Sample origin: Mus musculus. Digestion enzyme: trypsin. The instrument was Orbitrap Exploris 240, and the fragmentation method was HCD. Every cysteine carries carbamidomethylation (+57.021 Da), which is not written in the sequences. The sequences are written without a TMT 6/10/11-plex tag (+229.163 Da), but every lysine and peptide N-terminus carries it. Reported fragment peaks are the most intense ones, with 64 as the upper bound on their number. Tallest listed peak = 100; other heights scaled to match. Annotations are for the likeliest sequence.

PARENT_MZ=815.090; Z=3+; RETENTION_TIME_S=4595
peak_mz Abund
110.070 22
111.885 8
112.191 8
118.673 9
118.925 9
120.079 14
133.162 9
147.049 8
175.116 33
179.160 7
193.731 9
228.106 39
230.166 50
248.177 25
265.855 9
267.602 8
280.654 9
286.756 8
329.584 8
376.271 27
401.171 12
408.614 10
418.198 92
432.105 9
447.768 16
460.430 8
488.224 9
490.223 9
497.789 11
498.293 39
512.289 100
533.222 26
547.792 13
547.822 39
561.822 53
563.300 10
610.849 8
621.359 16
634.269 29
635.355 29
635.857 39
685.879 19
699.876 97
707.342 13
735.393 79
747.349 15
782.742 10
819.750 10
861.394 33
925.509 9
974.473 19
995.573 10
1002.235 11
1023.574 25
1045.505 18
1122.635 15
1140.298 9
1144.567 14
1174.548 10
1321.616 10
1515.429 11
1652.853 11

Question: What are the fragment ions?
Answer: {"175.116": "y1 +R", "418.198": "y3 +NE", "533.222": "y4 +N[Deamidated]", "634.269": "y5 +T", "747.349": "y6 +I", "861.394": "y7 +N", "974.473": "y8 +I", "1045.505": "y9 +A", "1174.548": "y10 +E", "1321.616": "y11 +F", "447.768": "b4(2+)", "1023.574": "b5 +E", "512.289": "b5(2+)", "1122.635": "b6 +V", "561.822": "b6(2+)", "635.355": "b7(2+) +F", "699.876": "b8(2+) +E", "735.393": "b9(2+) +A", "401.171": "y3-17", "995.573": "a5", "120.079": "Imm-F", "230.166": "cleaved tag", "635.857": "b7(2+) iso1"}

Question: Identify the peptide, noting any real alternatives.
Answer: GKYSEVFEAINITN[Deamidated]NER
Reliability: 0.99